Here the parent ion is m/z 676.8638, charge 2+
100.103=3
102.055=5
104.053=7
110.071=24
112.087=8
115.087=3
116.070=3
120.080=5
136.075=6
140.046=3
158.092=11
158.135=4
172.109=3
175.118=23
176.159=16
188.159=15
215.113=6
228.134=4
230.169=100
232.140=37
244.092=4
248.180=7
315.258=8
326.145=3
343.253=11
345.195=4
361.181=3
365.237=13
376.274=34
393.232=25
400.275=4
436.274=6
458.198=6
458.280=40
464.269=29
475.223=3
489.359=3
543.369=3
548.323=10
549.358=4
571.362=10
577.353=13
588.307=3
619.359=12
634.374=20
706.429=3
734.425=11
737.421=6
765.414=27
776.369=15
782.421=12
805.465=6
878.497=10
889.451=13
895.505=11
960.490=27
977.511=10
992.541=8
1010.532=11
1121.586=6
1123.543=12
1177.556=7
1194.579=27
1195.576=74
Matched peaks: {"102.06": "immonium E", "104.05": "immonium M", "112.09": "immonium R-17", "136.08": "immonium Y", "158.09": "y1-17", "175.12": "y1", "215.11": "y2-17", "230.17": "whole tag", "232.14": "y2", "361.18": "y3", "365.24": "a1", "393.23": "b1", "436.27": "a2", "458.20": "y4-17", "464.27": "b2", "475.22": "y4", "549.36": "a3", "577.35": "b3", "588.31": "y5", "634.37": "b4", "737.42": "a5", "765.41": "b5", "776.37": "y7", "878.50": "b6", "889.45": "y8", "960.49": "y9", "992.54": "b7", "1121.59": "b8"}
Putative IDs: {"(+229.16)-YAIGMLNEGR": "almost certain, 99%"}
Modified residues: a TMT 6/10/11-plex tag on the N-terminus | Error: +0.7 ppm | Explained intensity: 51% | Backbone bonds with an ion: 9 of 9 | Source protein: Short/branched chain specific acyl-CoA dehydrogenase, mitochondrial (NEMVEDRAFT_v1g118418, A7SHB8) | Location: 237-246 | Taxon: Nematostella vectensis | Observed mass: 1351.713 Da | Stretches of unproven order: none

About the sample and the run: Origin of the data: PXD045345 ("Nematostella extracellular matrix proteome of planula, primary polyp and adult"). Organism: Nematostella vectensis. The proteins were cleaved with trypsin. MS used: Q Exactive.